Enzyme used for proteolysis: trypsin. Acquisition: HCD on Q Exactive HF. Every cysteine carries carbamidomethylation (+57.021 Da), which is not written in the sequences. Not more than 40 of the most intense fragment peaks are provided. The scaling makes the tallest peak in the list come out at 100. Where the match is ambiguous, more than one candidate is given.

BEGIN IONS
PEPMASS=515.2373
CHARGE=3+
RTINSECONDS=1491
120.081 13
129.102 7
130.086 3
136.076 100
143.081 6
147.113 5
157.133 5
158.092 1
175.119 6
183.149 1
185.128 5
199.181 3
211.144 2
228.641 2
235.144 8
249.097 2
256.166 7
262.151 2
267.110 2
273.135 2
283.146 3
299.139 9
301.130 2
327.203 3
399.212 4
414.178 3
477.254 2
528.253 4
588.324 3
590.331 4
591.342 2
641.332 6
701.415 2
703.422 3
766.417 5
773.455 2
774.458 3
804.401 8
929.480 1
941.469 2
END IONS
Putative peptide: YYFEHYIEHSR, very strong
Molecular formula: C73H94N18O20
Mass error: +0.6 ppm
Intensity explained: 64%
Backbone bonds with an ion: 6 of 10
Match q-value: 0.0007
Peak identities: 120.081: immonium F; 136.076: immonium Y; 158.092: y1-17; 175.119: y1; 249.097: internal EH-18; 262.151: y2; 267.110: internal EH; 273.135: internal HY-28; 299.139: a2; 301.130: internal HY; 399.212: y3; 414.178: internal FEH; 528.253: y4; 641.332: y5; 804.401: y6